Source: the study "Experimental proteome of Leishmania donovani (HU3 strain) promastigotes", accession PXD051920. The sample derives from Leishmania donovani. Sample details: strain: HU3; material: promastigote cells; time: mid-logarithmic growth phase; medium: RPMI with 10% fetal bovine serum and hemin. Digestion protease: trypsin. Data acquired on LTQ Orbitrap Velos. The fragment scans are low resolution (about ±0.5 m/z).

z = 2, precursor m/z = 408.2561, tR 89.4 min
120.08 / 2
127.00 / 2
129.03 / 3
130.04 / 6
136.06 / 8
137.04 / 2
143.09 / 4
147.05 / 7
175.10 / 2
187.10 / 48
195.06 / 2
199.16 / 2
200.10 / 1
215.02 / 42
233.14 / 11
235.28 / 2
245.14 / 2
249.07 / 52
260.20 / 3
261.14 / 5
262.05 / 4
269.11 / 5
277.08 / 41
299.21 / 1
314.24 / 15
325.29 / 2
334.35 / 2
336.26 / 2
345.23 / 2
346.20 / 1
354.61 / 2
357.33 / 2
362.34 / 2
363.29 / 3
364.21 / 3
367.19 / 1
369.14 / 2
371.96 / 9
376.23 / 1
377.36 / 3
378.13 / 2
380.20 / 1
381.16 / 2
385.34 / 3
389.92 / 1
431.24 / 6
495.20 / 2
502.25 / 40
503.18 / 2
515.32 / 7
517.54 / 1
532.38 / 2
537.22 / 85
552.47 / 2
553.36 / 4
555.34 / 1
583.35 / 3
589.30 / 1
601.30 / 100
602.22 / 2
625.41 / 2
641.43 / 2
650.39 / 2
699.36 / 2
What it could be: {"TLVAE[Methyl]LR": 0.90}
PTMs: methylation on E5
Molecular formula: C36H66N10O11
Calculated monoisotopic mass: 814.4913 Da
Matched intensity: 45%
Backbone bonds with an ion: 4 of 6
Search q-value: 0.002
Measured neutral mass: 814.498 Da
Order not shown by the fragments: T1-L2, E5-L6
Identified fragments:
y1	175.10
a2	187.10
b2	215.02
b3	314.24
b4	385.34
y3	431.24
y4	502.25
y4 13C	503.18
y5-H2O	583.35
y5	601.30
y5 13C	602.22
b6	641.43